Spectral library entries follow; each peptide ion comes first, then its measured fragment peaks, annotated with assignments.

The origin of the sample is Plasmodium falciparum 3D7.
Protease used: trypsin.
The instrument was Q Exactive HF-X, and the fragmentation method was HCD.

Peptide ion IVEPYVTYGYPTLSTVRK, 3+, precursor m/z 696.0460
901.549:1000 [y8]; 185.165:992 [a2]; 213.160:668 [b2]; 261.124:436 [internal-PY];
785.380:432; 1121.633:431 [y10]; 1385.747:341 [y12]; 233.129:322 [internal-PY-CO];
360.193:248 [internal-PYV]; 1284.699:224 [y11]; 590.366:224 [y5]; 235.145:200;
451.278:200 [y8^2]; 443.230:190; 872.968:153 [y15^2]; 1064.613:151 [y9];
703.451:127 [y6]; 693.378:124 [y12^2]; 804.497:124 [y7]; 461.241:113 [internal-PYVT];
334.177:112; 342.205:111 [b3]; 322.140:108 [internal-TYG]; 201.124:103 [internal-VT];
1484.815:99 [y13]; 199.109:90 [internal-PT]; 572.273:89; 773.455:88;
554.262:81; 237.125:81; 642.851:80 [y11^2]; 344.161:78;
346.178:77; 471.224:75; 742.909:75 [y13^2]; 149.081:72;
457.209:65; 898.473:64; 681.327:64 [internal-PYVTYG]; 503.331:61 [y4];
171.113:61 [internal-PT-CO]; 1061.532:52; 181.098:52 [internal-PT-H2O]; 928.485:49 [y16-H2O^2];
993.543:47; 561.320:43 [y10^2]; 1208.592:39; 1079.505:28;
1257.635:27; 1104.608:26 [y10-NH3]; 1022.516:25 [b9]; 1648.871:23 [y14 M+1];
1156.588:23; 1103.603:22; 1001.532:21; 1368.712:21 [y12-NH3];
1647.875:16 [y14]; 1386.376:15
Confidence: 99%

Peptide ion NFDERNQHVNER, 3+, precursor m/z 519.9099
300.063:1000; 299.062:983; 167.056:413; 416.038:358;
301.060:316; 149.045:248; 345.977:199; 234.124:188 [a2];
282.052:181; 648.808:163 [y10^2]; 517.276:162 [y4]; 360.030:153;
281.052:146; 344.977:141; 120.081:139 [imm(F)]; 168.056:130;
110.072:129 [imm(H)]; 418.205:121 [y3]; 591.292:116 [y9^2]; 415.036:98;
175.120:95 [y1]; 359.030:94; 239.096:93; 223.064:89;
562.256:58 [b9-NH3^2]; 727.330:56; 654.335:50 [y5]; 722.849:49 [y11^2 M+1];
722.349:47 [y11^2]; 485.225:39; 825.390:29; 401.179:27 [y3-NH3];
904.393:25 [b7]; 640.801:22 [y10-NH3^2 M+1]; 640.296:18 [y10-NH3^2]; 887.374:17 [b7-NH3]
Confidence: 99%